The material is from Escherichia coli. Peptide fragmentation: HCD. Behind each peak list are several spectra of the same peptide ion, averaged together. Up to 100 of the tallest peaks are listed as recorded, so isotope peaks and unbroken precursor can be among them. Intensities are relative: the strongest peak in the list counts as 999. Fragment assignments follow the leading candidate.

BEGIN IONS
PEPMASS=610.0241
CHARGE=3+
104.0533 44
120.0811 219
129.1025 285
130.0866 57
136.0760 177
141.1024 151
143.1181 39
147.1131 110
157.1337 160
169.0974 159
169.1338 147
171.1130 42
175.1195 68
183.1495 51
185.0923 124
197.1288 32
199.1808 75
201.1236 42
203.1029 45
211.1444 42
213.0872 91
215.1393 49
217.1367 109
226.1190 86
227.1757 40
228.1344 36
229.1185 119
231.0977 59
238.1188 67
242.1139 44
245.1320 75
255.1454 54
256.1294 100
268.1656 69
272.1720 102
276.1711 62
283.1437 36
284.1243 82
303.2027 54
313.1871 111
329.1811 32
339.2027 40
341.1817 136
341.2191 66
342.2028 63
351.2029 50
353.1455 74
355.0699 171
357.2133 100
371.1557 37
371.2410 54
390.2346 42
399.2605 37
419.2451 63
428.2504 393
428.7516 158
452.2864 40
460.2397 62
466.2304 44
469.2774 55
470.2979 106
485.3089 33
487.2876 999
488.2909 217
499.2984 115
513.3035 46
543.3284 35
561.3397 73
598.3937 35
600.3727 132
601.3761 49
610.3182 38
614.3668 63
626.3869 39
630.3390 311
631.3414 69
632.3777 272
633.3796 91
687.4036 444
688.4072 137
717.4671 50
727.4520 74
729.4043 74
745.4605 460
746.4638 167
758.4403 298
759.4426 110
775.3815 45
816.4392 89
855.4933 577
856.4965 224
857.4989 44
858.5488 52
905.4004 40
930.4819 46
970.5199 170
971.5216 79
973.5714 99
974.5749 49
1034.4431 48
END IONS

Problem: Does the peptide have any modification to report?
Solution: None.

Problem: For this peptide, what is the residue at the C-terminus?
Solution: The residue is lysine (K).

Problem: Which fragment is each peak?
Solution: {"120.0811": "imm(F)", "129.1025": "y1-H2O", "130.0866": "y1-NH3", "141.1024": "internal PA-CO", "147.1131": "y1", "169.0974": "internal PA", "183.1495": "internal IP-CO", "185.0923": "internal PS", "197.1288": "internal TL-H2O", "199.1808": "internal LI-CO", "201.1236": "internal SI", "211.1444": "internal IP", "213.0872": "internal DP", "215.1393": "internal TL", "227.1757": "internal LI", "229.1185": "internal ID", "238.1188": "internal PAS-H2O", "242.1139": "internal PSG", "256.1294": "internal PAS", "276.1711": "b2", "284.1243": "internal DPA", "303.2027": "y3", "341.1817": "internal PSGV", "342.2028": "internal LID", "357.2133": "internal ATLA", "371.1557": "internal DPAS", "390.2346": "y4", "399.2605": "internal TLAL", "419.2451": "y9-H2O 2+", "428.2504": "y9 2+", "428.7516": "y9 2+ M+1", "469.2774": "y5-H2O", "487.2876": "y5", "488.2909": "y5 M+1", "543.3284": "b5-H2O", "561.3397": "b5", "600.3727": "y6", "601.3761": "y6 M+1", "614.3668": "b6-H2O", "632.3777": "b6", "633.3796": "b6 M+1", "687.4036": "y7", "688.4072": "y7 M+1", "717.4671": "a7", "727.4520": "b7-H2O", "745.4605": "b7", "746.4638": "b7 M+1", "758.4403": "y8", "759.4426": "y8 M+1", "855.4933": "y9", "856.4965": "y9 M+1", "857.4989": "y9 M+2", "858.5488": "b8", "970.5199": "y10", "971.5216": "y10 M+1", "973.5714": "b9", "974.5749": "b9 M+1"}

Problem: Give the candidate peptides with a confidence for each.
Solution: FKATLALIDPASIPSGVK
Confidence: confident, 99%

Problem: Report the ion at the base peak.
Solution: m/z 487.2876, ion y5, the last 5 residues (PSGVK), charge 1+.